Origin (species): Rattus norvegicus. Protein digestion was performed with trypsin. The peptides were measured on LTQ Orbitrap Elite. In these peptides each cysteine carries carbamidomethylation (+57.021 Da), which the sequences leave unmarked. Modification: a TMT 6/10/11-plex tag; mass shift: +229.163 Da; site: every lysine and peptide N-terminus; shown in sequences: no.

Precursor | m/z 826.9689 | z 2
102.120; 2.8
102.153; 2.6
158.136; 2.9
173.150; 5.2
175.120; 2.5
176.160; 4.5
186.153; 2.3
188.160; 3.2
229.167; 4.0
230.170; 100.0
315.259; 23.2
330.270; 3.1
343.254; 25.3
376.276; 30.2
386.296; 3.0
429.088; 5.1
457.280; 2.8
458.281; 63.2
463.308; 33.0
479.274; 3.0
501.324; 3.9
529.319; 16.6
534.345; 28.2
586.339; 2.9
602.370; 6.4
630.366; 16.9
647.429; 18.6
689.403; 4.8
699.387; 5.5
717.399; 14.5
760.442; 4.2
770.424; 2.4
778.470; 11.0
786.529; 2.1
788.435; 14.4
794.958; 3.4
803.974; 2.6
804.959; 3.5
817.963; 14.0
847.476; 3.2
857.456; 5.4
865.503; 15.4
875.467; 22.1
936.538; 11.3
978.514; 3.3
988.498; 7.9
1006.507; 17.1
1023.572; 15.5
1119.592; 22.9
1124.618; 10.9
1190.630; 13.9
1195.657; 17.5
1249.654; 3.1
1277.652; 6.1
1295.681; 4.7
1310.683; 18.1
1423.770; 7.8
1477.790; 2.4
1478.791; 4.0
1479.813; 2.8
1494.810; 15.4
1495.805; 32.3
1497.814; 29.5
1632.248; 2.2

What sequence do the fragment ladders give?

At charge 2+, a precursor m/z of 826.9689 gives a neutral mass of 1651.923 Da.

For the y series, read from the C-terminus and start from water plus a proton (19.018):
y1 376.276: +357.258 = K(+229.16)
y2 463.308: +87.032 = S
y3 534.345: +71.037 = A
y4 647.429: +113.084 = L/I
y5 778.470: +131.041 = M
y6 865.503: +87.033 = S
y7 936.538: +71.035 = A
y8 1023.572: +87.034 = S
y9 1124.618: +101.046 = T
y10 1195.657: +71.039 = A
y11 1310.683: +115.026 = D
MH+ - last y ion: 342.25 = L/I with the terminal +229.16

The b-ion series, read from the N-terminus, with a start of 1.007 (one proton):
b1 343.254: +342.247 = L/I with the terminal +229.16
b2 458.281: +115.027 = D
b3 529.319: +71.038 = A
b4 630.366: +101.047 = T
b5 717.399: +87.033 = S
b6 788.435: +71.036 = A
b7 875.467: +87.032 = S
b8 1006.507: +131.040 = M
b9 1119.592: +113.085 = L/I
b10 1190.630: +71.038 = A
b11 1277.652: +87.022 = S
Subtracting water and the last b ion from MH+: 357.27 = K(+229.16)

The match is IDATSASMLASK (calculated mass 1651.922 Da). Note that the steps do not separate L from I.

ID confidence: 99%
Identified fragments:
y1	376.276
y2	463.308
y3	534.345
y4	647.429
y5	778.470
y6	865.503
y7	936.538
y8	1023.572
y9	1124.618
y10	1195.657
y11	1310.683
b1	343.254
b2	458.281
b3	529.319
b4	630.366
b5	717.399
b6	788.435
b7	875.467
b8	1006.507
b9	1119.592
b10	1190.630
b11	1277.652
b5-H2O	699.387
b6-H2O	770.424
b7-H2O	857.456
b8-H2O	988.498
a1	315.259
a3	501.324
a4	602.370
a5	689.403
a6	760.442
a7	847.476
a8	978.514
prec-H2O^2	817.963
intact tag	230.170